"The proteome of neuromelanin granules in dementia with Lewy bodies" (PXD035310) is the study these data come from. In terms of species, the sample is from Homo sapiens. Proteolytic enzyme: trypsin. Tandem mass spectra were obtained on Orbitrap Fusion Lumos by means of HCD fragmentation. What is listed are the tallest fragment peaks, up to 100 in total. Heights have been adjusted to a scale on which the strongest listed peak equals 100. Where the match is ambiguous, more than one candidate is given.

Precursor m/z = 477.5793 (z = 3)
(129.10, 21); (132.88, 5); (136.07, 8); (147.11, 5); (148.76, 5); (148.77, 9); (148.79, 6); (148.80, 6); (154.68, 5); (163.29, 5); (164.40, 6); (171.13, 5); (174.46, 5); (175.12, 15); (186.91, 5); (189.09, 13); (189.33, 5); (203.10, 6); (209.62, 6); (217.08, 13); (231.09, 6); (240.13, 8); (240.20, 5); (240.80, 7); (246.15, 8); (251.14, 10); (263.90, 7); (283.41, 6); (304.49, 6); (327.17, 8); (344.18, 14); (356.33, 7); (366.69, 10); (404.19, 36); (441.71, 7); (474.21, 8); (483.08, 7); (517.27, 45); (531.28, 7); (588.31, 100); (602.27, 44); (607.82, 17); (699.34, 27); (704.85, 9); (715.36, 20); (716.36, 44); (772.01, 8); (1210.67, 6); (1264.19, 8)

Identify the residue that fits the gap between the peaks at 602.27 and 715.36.
Gap 113.09: leucine or isoleucine (L/I), residue mass 113.08.

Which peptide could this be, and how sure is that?
1. SEKEQLQALNDR	99%

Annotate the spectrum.
y1: 175.12
a2: 189.09
b2: 217.08
y3: 404.19
b4: 474.21
y4: 517.27
y5: 588.31
b5: 602.27
y10^2: 607.82
y6-NH3: 699.34
b6: 715.36
y6: 716.36